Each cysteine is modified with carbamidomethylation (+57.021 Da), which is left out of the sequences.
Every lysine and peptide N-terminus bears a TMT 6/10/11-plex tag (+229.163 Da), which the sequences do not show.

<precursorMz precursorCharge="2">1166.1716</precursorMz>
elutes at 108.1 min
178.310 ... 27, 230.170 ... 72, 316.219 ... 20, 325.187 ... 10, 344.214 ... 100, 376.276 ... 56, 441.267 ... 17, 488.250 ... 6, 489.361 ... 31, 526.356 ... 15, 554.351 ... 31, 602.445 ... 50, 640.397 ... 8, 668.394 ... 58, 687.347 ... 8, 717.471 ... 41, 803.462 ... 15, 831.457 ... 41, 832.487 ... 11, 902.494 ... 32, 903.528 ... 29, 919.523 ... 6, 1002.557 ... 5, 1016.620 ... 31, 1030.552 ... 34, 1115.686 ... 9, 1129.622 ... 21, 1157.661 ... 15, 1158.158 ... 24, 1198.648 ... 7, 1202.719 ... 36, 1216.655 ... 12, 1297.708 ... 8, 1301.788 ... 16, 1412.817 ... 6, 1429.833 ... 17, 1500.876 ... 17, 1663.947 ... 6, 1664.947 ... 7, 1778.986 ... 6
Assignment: NPLNYAQVSVLADDILK [confident]
Modified residues: only the fixed ones
Molecular formula: C100[13C]8H177N23[15N]2O31
Theoretical neutral mass: 2330.3251 Da
Precursor mass error: +1.5 ppm
Bond coverage: 15 of 16
Peak assignments: tag ion at 230.170, a1 at 316.219, int(PLN) at 325.187, b1 at 344.214, y1 at 376.276, b2 at 441.267, int(PLNY) at 488.250, y2 at 489.361, a3 at 526.356, b3 at 554.351, y3 at 602.445, a4 at 640.397, b4 at 668.394, int(PLNYAQ) at 687.347, y4 at 717.471, a5 at 803.462, b5 at 831.457, b6 at 902.494, y6 at 903.528, a7 at 1002.557, y7 at 1016.620, b7 at 1030.552, y8 at 1115.686, b8 at 1129.622, p-17(2+) at 1157.661, p-17(2+) iso1 at 1158.158, b9-18 at 1198.648, y9 at 1202.719, b9 at 1216.655, b10-18 at 1297.708, y10 at 1301.788, y11-17 at 1412.817, y12 at 1500.876, y13 at 1663.947, y13 iso1 at 1664.947

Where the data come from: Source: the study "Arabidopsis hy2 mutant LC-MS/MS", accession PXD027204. Origin (species): Arabidopsis thaliana. Sample conditions: strain: Col-4; material: seedlings; genotype: wild type; medium: half-strength Murashige and Skoog, 1% sucrose, agar; fraction: 5. Digest: trypsin. The instrument in this experiment was Orbitrap Fusion Lumos; ions were fragmented by HCD.